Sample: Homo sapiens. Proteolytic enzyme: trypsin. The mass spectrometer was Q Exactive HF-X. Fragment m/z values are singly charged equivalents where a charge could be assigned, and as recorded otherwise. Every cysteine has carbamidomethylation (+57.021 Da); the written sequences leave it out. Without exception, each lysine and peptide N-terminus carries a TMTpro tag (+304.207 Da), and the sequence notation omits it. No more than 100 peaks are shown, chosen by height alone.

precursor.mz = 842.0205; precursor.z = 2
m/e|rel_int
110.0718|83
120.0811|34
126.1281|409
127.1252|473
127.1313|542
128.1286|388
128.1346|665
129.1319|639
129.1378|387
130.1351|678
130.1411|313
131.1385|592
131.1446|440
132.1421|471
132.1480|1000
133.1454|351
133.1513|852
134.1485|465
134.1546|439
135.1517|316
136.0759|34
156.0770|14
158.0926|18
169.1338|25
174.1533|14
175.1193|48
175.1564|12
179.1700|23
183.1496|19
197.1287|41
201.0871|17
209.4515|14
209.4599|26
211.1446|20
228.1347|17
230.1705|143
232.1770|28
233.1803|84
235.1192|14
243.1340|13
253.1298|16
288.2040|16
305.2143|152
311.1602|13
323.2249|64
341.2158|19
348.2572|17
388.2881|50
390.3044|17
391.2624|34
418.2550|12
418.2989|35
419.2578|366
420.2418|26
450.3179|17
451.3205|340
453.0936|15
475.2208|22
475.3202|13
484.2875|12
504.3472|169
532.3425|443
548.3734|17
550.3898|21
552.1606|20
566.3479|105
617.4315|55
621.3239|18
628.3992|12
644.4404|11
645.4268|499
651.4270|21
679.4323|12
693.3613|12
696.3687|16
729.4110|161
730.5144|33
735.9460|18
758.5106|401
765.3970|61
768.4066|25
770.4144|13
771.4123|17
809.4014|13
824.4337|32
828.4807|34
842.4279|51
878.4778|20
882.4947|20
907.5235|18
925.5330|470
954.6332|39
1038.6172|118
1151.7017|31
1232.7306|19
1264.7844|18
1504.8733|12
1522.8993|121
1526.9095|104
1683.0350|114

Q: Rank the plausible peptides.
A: NIILPVYDK [99%]

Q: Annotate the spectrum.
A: tag reporter (132.1480) | tag reporter (133.1513) | tag reporter (130.1351) | tag reporter (128.1346) | tag reporter (129.1319) | tag reporter (131.1385) | tag reporter (127.1313) | b3 (645.4268) | tag reporter (127.1252) | tag reporter (132.1421) | y5 (925.5330) | tag reporter (134.1485) | b2 (532.3425) | tag reporter (131.1446) | tag reporter (134.1546) | tag reporter (126.1281) | b4 (758.5106) | tag reporter (128.1286) | tag reporter (129.1378) | b1 (419.2578) | tag reporter (133.1454) | y1 (451.3205) | tag reporter (135.1517) | tag reporter (130.1411) | a2 (504.3472) | y3 (729.4110) | intact tag (305.2143) | y6 (1038.6172) | p (1683.0350) | y2 (566.3479) | a3 (617.4315) | internal PV (197.1287) | b6 (954.6332) | a1 (391.2624) | Y immonium (136.0759) | y4 (828.4807) | a4 (730.5144) | y7 (1151.7017) | internal PV-28 (169.1338) | internal PVYD (475.2208) | internal LP (211.1446) | internal LP-28 (183.1496) | b8 (1232.7306) | y5-18 (907.5235) | y8 (1264.7844) | b3-17 (628.3992)

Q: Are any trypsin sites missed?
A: Count: 0.

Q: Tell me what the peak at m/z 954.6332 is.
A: What appears at m/z 954.6332 is b6, namely the first 6 residues (NIILPV), charge 1+.

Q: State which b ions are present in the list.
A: b1, b2, b3, b4, b6 and b8.

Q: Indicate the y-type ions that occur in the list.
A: y1, y2, y3, y4, y5, y6, y7 and y8.